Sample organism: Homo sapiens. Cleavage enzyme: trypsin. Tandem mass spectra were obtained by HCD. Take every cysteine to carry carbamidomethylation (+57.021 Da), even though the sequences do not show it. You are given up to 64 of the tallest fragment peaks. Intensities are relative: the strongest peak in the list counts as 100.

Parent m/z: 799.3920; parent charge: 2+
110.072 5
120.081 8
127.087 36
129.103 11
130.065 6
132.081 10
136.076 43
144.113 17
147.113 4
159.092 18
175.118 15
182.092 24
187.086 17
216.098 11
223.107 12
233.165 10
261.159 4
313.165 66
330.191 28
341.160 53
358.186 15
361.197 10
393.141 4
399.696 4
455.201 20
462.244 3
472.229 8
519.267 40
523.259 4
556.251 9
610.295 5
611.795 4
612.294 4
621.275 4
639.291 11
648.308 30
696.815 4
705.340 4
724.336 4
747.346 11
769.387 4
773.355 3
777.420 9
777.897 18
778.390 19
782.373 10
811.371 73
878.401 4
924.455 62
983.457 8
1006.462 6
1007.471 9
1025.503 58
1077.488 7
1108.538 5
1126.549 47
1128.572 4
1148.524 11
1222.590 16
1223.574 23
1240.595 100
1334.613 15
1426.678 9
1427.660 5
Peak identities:
  175.118 y1
  361.197 y2
  462.244 y3
  519.267 y4
  648.308 y5
  811.371 y6
  924.455 y7
  1025.503 y8
  1126.549 y9
  1240.595 y10
  1426.678 y11
  358.186 b2
  472.229 b3
  1108.538 y9-H2O
  1222.590 y10-H2O
  1223.574 y10-NH3
  611.795 y10-H2O^2
  341.160 b2-NH3
  455.201 b3-NH3
  556.251 b4-NH3
  610.295 b10-H2O^2
  144.113 a1
  330.191 a2
  216.098 int(NT)
  136.076 imm Y
  159.092 imm W
  612.294 y10-H2O^2 13C
Likeliest peptide: [+43.0058]-KWNTTLYEGTWR
Probability correct: 95%
Alternatives: none in contention
Error: +0.6 ppm
Matched intensity: 65%
Cleavages seen: 11 of 11
Organism: Homo sapiens
Precursor neutral mass: 1596.769 Da
Residues whose order the peaks leave open: none